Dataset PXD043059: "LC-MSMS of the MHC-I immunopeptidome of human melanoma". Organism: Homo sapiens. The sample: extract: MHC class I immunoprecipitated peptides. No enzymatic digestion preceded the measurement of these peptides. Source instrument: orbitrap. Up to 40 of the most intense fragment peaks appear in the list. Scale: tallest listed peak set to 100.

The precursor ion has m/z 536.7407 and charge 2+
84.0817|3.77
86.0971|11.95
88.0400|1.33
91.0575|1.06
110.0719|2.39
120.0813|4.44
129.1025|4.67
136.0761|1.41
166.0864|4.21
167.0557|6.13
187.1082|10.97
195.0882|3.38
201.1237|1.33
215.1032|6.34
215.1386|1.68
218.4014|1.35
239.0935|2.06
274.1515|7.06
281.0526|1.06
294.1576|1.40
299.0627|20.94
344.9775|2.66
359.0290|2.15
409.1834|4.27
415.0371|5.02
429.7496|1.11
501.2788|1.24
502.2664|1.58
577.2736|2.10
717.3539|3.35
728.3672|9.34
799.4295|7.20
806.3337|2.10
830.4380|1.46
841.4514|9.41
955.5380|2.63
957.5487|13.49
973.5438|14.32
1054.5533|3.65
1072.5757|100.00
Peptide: GHVDPANDTF
Chance of being right: 0.90
PTMs: none; Mass error: +4.4 ppm; Intensity explained: 8%; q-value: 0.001; Organism: Homo sapiens; Precursor neutral mass: 1071.467 Da; Order not fixed by the main ion series: G1-H2, P5-A6, N7-T9
Ions assigned: imm. D (88.0400); imm. H (110.0719); imm. F (120.0813); y1 (166.0864); b2 (195.0882); b3 (294.1576); b4 (409.1834); b6 (577.2736)